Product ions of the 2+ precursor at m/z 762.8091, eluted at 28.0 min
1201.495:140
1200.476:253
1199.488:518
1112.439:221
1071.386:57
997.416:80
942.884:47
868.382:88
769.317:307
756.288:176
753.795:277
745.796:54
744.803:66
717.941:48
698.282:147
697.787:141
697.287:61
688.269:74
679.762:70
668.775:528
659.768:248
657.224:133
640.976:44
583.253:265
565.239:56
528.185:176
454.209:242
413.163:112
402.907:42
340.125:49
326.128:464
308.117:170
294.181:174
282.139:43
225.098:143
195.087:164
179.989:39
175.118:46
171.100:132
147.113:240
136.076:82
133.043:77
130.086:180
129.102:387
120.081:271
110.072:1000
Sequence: MGHSDEVADEC(cam)FK
Probability: 99%
Not ruled out: none in contention
Mass error: +1.0 ppm
Protein: CASP8-associated protein 2 (CASP8AP2, Q9UKL3)
Residues: 1637-1649
Order taken from the database: none
Fragment annotation:
110.072: immonium H
120.081: immonium F
129.102: y1-H2O
130.086: y1-NH3
133.043: immonium C(cam)
147.113: y1
195.087: internal GH
225.098: internal HS
294.181: y2
308.117: b3-H2O
326.128: b3
340.125: internal HSD
413.163: b4
454.209: y3
528.185: b5
565.239: y4-H2O
583.253: y4
657.224: b6
659.768: y11-H2O++
668.775: y11++
697.287: y12++
698.282: y5
753.795: prec-H2O++
756.288: b7
769.317: y6
868.382: y7
997.416: y8
1071.386: b10
1112.439: y9
1199.488: y10

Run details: Material from Homo sapiens was analysed. Digestion of the proteins employed trypsin. Precursors were fragmented using HCD.